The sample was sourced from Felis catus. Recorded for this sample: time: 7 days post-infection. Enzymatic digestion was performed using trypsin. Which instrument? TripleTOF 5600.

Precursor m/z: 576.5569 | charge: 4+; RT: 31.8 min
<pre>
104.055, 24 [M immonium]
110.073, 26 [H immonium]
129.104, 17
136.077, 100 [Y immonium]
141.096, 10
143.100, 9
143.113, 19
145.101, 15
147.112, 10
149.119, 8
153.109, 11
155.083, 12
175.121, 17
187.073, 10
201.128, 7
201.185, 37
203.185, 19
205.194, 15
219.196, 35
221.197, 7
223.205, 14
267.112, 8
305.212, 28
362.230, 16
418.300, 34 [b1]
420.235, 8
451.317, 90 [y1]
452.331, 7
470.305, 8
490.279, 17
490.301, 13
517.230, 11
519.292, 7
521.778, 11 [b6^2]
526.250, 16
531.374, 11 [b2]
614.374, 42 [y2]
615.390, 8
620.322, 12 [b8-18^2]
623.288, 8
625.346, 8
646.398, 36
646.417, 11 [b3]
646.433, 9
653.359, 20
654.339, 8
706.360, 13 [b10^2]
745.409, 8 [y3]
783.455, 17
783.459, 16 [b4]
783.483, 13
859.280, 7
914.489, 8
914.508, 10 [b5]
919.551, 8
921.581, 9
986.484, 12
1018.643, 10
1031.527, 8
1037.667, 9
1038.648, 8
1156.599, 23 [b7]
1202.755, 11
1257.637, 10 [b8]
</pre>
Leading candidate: (+304.21)-LLDHMQNTPGFMYK(+304.21)
Certainty: 99%
Alternative assignments: none
Formula: C90[13C]14H163N25[15N]2O27S2
Explained intensity: 41%
Bond coverage: 12 of 13
Protein's organism: Felis catus
Neutral mass: 2302.198 Da
Residues the ladder does not order: P9-G10